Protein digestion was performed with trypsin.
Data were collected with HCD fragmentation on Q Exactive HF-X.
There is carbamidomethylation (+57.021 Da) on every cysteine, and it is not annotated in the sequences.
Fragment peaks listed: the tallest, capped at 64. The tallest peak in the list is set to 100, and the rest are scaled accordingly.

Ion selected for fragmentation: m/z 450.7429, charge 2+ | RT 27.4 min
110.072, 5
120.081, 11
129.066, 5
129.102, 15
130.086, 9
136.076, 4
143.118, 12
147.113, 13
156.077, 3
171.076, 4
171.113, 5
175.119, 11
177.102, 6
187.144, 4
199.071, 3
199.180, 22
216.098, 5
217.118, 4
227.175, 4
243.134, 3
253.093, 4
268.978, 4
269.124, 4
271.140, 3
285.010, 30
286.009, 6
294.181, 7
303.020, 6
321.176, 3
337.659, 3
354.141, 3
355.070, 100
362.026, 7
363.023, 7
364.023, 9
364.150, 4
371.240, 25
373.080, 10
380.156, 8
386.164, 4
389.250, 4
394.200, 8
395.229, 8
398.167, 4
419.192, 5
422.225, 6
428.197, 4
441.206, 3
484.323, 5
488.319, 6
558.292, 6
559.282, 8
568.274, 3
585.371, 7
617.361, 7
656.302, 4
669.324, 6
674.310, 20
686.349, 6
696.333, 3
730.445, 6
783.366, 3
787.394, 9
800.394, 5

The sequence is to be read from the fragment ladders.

Precursor m/z 450.7429 at 2+ works out to 899.471 Da neutral mass.

y series, C-terminal residue first, counted from water plus a proton (19.018):
y1 147.113: +128.095 = K
y3 321.176: +174.063 = possibly S + S
y4 422.225: +101.049 = T
y5 559.282: +137.057 = H
y6 674.310: +115.028 = D
y7 787.394: +113.084 = L/I
Mass difference, last y ion to MH+: 113.08 = L/I

Reading, N- to C-terminus: LLDHT<gap 174.063>K (unresolved stretches are given as masses). I and L are not distinguished.

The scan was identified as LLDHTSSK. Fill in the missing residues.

- SS: calculated 174.064, observed 174.063
Peptide mass: 899.471 Da (calculated).

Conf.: high
Peaks accounted for:
y1: 147.113
y3: 321.176
y4: 422.225
y5: 559.282
y6: 674.310
y6++: 337.659
y7: 787.394
y7++: 394.200
b2: 227.175
y1-H2O: 129.102
y1-NH3: 130.086
y2-NH3: 217.118
y5-H2O++: 271.140
y6-H2O: 656.302
a2: 199.180
DHT internal: 354.141
imm. H: 110.072